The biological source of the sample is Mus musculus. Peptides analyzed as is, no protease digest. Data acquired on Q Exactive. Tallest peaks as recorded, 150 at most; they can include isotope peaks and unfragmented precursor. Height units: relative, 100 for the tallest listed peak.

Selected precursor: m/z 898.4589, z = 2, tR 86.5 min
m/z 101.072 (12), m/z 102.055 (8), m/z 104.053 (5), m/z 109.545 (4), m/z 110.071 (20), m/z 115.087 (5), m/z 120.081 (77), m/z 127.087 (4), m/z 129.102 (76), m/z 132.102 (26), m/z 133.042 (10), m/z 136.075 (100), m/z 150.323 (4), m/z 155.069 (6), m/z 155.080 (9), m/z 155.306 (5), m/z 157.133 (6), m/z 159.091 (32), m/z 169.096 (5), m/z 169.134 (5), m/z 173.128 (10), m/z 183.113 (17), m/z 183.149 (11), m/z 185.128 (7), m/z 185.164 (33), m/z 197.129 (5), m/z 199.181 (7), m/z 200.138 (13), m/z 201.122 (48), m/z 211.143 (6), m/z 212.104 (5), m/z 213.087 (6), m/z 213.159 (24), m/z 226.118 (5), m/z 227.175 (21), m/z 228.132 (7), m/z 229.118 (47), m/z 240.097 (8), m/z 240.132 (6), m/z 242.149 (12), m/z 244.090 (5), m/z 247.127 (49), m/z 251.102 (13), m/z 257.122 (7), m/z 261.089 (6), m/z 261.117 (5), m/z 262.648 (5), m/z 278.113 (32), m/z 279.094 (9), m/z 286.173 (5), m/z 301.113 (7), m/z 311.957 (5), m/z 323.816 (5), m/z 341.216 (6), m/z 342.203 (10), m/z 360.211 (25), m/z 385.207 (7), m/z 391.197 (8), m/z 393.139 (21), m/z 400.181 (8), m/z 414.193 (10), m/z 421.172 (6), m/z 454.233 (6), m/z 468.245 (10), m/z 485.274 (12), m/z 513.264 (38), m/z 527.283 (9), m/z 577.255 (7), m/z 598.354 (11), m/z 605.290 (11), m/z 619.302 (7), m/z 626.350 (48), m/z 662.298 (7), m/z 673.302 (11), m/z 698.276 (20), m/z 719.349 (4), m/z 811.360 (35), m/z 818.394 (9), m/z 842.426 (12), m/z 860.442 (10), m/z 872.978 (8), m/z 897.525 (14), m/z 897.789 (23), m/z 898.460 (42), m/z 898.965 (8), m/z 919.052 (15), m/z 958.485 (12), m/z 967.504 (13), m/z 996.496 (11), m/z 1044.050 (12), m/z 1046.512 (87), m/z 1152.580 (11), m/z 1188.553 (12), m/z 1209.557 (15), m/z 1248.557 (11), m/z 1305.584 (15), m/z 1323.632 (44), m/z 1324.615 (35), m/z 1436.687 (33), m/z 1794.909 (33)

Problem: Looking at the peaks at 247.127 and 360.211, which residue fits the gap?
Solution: They sit 113.084 apart, and that matches leucine or isoleucine (L/I) (residue mass 113.084).

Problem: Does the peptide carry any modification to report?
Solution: No, nothing to report.

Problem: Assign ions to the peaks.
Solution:
132.102 y1 +L
247.127 y2 +D
360.211 y3 +L
213.159 b2 +IV
385.207 b4 +GD
513.264 b5 +Q
626.350 b6 +I
860.442 b8 +SF
1046.512 b10 +AD
1209.557 b11 +Y
1323.632 b12 +N
1436.687 b13 +L
229.118 y2-H2O
342.203 y3-H2O
842.426 b8-H2O
1305.584 b12-H2O
185.164 a2
598.354 a6
898.460 parent 2+
173.128 internal IS-CO
183.113 internal IS-H2O
199.181 internal LL-CO
200.138 internal NL-CO
201.122 internal IS
227.175 internal LL
228.132 internal NL
242.149 internal QI
244.090 internal DQ
251.102 internal DY-CO
278.113 internal YN
279.094 internal DY
301.113 internal GDQ
341.216 internal NLL
391.197 internal YNL
393.139 internal DYN
400.181 internal VGDQ
414.193 internal GDQI
421.172 internal SFAD
101.072 Imm-Q
120.081 Imm-F
136.075 Imm-Y
898.965 parent 2+ iso1

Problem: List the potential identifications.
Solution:
1) IVGDQISFADYNLLDL, 0.99

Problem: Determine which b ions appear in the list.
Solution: b2, b4, b5, b6, b8, b10, b11, b12 and b13.

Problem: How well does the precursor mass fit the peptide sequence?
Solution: Taking 898.4593 as the calculated m/z, the error equals -0.4 ppm.

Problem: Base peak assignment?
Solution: m/z 136.075 is identified as Imm-Y, representing the immonium ion of tyrosine.